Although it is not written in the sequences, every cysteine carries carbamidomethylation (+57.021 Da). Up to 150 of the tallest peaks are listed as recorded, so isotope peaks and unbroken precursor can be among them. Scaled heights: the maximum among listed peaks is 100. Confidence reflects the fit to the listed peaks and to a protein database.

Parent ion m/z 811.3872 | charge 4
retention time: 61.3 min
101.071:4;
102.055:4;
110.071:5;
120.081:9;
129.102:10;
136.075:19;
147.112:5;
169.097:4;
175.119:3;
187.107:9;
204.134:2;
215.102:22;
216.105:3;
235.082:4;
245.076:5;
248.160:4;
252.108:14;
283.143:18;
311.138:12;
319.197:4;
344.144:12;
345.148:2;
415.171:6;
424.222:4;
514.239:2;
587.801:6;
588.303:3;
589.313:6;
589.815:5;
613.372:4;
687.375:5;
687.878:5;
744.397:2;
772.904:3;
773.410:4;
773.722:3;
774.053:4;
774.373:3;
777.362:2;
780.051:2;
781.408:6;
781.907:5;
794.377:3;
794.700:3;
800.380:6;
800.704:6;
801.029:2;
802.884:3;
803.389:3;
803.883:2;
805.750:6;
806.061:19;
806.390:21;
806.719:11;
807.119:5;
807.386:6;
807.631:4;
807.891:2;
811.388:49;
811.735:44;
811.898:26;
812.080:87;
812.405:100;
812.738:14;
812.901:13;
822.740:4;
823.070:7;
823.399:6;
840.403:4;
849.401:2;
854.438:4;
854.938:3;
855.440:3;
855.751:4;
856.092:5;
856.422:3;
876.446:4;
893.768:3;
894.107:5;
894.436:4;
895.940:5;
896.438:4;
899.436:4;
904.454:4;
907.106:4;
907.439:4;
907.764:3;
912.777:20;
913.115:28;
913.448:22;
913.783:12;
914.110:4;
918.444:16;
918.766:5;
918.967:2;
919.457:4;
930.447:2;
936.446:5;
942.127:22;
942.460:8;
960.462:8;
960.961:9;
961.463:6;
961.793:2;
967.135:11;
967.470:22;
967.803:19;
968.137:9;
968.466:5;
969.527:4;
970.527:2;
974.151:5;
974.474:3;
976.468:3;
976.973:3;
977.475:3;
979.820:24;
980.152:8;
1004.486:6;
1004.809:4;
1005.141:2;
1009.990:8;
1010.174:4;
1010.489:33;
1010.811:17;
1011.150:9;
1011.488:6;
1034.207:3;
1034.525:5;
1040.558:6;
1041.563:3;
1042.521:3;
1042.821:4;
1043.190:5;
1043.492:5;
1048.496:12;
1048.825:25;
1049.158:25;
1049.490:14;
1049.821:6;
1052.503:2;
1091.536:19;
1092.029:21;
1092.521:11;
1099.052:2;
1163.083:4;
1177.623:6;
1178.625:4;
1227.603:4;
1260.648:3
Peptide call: VDEYGNVERQTDEYGNPVHATSVTYVATK, 0.99
Mods: none
Precursor mass error: +1.0 ppm
Cleavages seen: 19 of 28
Measured neutral mass: 3241.520 Da
Fragment assignments: 811.388 precursor⁴⁺, 913.115 y25³⁺ isotope, 1049.158 y28³⁺ 2nd isotope, 1048.825 y28³⁺ isotope, 967.470 y18-H2O²⁺, 913.448 y25³⁺ 2nd isotope, 215.102 b2, 912.777 y25³⁺, 136.075 immonium Y, 1049.490 y28³⁺ 3rd isotope, 913.783 y25³⁺ 3rd isotope, 1048.496 y28³⁺, 344.144 b3, 967.135 y26³⁺, 129.102 y1-H2O, 187.107 a2, 823.070 y22³⁺ isotope, 823.399 y22³⁺ 2nd isotope, 589.313 y11²⁺, 1040.558 y10, 1177.623 y11, 807.119 precursor-NH3⁴⁺, 687.375 y13²⁺, 894.107 y24³⁺ isotope, 687.878 y13²⁺ isotope, 856.092 y23³⁺ isotope, 110.071 immonium H, 589.815 y11²⁺ isotope, 147.112 y1, 1178.625 y11 isotope, 102.055 immonium E, 969.527 y9, 855.751 y23³⁺, 101.071 immonium Q, 248.160 y2, 894.436 y24³⁺ 2nd isotope, 854.438 y16²⁺, 822.740 y22³⁺, 773.410 y15²⁺ isotope, 319.197 y3, 854.938 y16²⁺ isotope, 772.904 y15²⁺, 856.422 y23³⁺ 2nd isotope, 893.768 y24³⁺, 976.468 y18²⁺, 1041.563 y10 isotope, 855.440 y16²⁺ 2nd isotope, 216.105 b2 isotope, 976.973 y18²⁺ isotope, 977.475 y18²⁺ 2nd isotope, 918.967 y17²⁺, 970.527 y9 isotope, 345.148 b3 isotope, 744.397 y14²⁺

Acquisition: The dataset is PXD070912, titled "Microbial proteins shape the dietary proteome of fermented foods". Sample details: material: tempeh; extract: SDS lysate, S-Trap tryptic peptides. Digestion protease: trypsin. Which instrument and fragmentation? Orbitrap Exploris 480 and HCD.